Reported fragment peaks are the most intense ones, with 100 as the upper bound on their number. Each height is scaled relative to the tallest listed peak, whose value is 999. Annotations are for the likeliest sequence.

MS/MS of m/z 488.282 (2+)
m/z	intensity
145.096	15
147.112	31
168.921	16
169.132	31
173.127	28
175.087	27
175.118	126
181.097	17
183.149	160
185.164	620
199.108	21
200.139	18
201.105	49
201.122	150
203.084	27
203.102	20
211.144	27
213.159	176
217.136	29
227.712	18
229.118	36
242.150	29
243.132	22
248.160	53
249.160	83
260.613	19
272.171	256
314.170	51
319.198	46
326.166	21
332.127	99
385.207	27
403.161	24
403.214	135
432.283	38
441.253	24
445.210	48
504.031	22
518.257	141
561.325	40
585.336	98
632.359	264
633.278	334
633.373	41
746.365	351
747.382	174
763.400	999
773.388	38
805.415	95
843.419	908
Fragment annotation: 147.112 is y1 | 185.164 is a2 | 203.084 is int(MA) | 213.159 is b2 | 243.132 is int(EL) | 248.160 is y2 | 314.170 is int(AEL) | 319.198 is y3 | 332.127 is int(MAE) | 385.207 is int(AELA) | 432.283 is y4 | 445.210 is int(IMAE) | 561.325 is y5 | 632.359 is y6 | 763.400 is y7
Putative peptide: VIMAELATK
Reliability: 99%
Runners-up: none
Chemical formula: C43H78N10O13S | Calculated mass: 974.5471 Da | Matched intensity: 42% | Bond coverage: 7 of 8 | Source protein: Nicotinamide/nicotinic acid mononucleotide adenylyltransferase 1 (NMNAT1, Q9HAN9) | Measured neutral mass: 974.549 Da | Order taken from the database: V1-I2

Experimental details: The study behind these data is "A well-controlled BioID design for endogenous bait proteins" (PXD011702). The analysed material came from Homo sapiens. Proteins were cut into peptides with trypsin. Acquired on Q Exactive. Where isotope peaks gave a fragment's charge, it was converted to its singly charged m/z.